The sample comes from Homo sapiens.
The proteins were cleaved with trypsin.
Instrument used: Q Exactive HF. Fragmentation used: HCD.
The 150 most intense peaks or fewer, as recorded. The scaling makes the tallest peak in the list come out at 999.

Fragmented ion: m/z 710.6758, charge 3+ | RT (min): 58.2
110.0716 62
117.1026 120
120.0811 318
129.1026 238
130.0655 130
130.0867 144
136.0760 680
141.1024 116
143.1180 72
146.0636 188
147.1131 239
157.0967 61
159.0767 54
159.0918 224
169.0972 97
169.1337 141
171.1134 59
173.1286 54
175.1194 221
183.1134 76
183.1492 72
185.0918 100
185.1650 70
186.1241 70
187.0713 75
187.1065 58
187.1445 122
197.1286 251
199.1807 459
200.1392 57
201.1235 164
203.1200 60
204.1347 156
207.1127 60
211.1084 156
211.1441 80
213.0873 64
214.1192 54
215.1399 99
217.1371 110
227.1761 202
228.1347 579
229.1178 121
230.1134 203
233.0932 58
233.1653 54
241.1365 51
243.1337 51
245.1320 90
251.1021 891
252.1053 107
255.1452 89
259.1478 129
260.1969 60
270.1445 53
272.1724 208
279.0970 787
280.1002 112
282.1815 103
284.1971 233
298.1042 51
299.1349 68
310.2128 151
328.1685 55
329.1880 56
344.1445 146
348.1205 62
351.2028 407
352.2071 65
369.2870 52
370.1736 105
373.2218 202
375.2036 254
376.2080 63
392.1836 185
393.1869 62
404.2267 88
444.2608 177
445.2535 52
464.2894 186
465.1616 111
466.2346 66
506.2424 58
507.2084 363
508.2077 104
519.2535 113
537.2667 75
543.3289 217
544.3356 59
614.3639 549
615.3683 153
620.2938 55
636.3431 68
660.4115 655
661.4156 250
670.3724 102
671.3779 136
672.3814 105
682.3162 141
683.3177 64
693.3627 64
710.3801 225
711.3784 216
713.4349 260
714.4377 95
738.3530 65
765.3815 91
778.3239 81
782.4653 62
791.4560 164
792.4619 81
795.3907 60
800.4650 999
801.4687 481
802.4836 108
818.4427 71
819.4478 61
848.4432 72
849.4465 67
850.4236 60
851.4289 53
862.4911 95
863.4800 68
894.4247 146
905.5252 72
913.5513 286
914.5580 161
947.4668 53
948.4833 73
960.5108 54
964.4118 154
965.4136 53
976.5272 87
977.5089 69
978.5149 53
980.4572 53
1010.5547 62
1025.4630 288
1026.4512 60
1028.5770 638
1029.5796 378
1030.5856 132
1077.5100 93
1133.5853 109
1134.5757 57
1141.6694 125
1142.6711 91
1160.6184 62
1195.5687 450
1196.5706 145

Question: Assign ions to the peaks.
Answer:
147.1131 y1 +K
204.1347 y2 +G
351.2028 y3 +F
464.2894 y4 +I
282.1815 y5++ +V
660.4115 y6 +P
791.4560 y7 +M
862.4911 y8 +A
976.5272 y9 +N
1160.6184 y11 +PS
228.1347 b2 +VQ
375.2036 b3 +F
506.2424 b4 +M
129.1026 y1-H2O
130.0867 y1-NH3
186.1241 y2-H2O
187.1065 y2-NH3
211.1084 b2-NH3
200.1392 a2
299.1349 int PSN
310.2128 int PVI
328.1685 int MPV
370.1736 int PSNA
465.1616 int YGED
120.0811 immonium F
136.0760 immonium Y
352.2071 y3 13C
376.2080 b3 13C
661.4156 y6 13C
792.4619 y7 13C

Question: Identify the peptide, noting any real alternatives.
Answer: VQFMYGEDPSNAMPVIFGK
Certainty: 99%
Another precursor seems to contribute: DYIDISVAVATPR, charge 2, m/z 710.38; its peaks: y1 175.1194, y2 272.1724, b2 279.0970, y3 373.2218, b3 392.1836, y4 444.2608, b4 507.2084, y5 543.3289, y6 614.3639, b5 620.2938, y7 713.4349, y8 800.4650, y9 913.5513, y10 1028.5770